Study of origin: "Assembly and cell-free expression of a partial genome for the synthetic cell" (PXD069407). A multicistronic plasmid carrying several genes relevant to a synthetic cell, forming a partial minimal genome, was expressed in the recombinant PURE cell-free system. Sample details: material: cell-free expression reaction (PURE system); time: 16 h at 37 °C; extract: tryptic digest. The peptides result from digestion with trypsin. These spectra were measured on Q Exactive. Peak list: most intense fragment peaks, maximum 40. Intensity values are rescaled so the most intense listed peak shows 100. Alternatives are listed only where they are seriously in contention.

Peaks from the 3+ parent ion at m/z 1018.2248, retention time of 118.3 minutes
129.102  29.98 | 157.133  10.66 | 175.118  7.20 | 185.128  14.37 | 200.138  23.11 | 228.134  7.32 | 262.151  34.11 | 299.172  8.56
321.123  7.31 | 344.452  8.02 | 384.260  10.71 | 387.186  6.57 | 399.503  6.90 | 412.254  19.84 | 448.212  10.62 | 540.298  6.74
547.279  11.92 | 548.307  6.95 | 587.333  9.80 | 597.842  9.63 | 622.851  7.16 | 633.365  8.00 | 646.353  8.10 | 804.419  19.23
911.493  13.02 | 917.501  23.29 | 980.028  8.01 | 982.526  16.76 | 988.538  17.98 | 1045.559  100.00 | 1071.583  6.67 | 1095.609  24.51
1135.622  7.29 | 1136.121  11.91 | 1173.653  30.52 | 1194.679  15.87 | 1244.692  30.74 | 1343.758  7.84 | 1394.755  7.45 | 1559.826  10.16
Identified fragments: {"y_1 +R": 175.12, "y_2 +S": 262.15, "y_4 +AD": 448.21, "y_5 +V": 547.28, "y_6 +V": 646.35, "y_8 +SA": 804.42, "y_9 +L": 917.50, "y_10 +A": 988.54, "y_11 +G": 1045.56, "y_12 +K": 1173.65, "y_12++": 587.33, "y_13 +A": 1244.69, "y_13++": 622.85, "y_14 +V": 1343.76, "y_16 +SE": 1559.83, "y_22++": 1071.58, "y_23++ +Q": 1135.62, "b_2 +AL": 185.13, "b_3 +N": 299.17, "b_4 +L": 412.25, "b_8": 911.49, "b_9 +A": 982.53, "b_10 +I": 1095.61, "b_10++": 548.31, "b_11 +V": 1194.68, "b_11++": 597.84, "b_12++ +A": 633.37, "b_13 +E": 1394.76, "a_2": 157.13, "a_4": 384.26, "int AK": 200.14, "int LN": 228.13, "int AEVS": 387.19, "y_23++ isotope": 1136.12}
Shortlist:
1. ALNLQDKQAIVAEVSEVAKGALSAVVADSR | very high
Molecular formula: C131H226N38O45; Calculated mass: 3051.6564 Da; Protein: Large ribosomal subunit protein uL10 (rplJ, P0A7J5); Protein positions: 2-31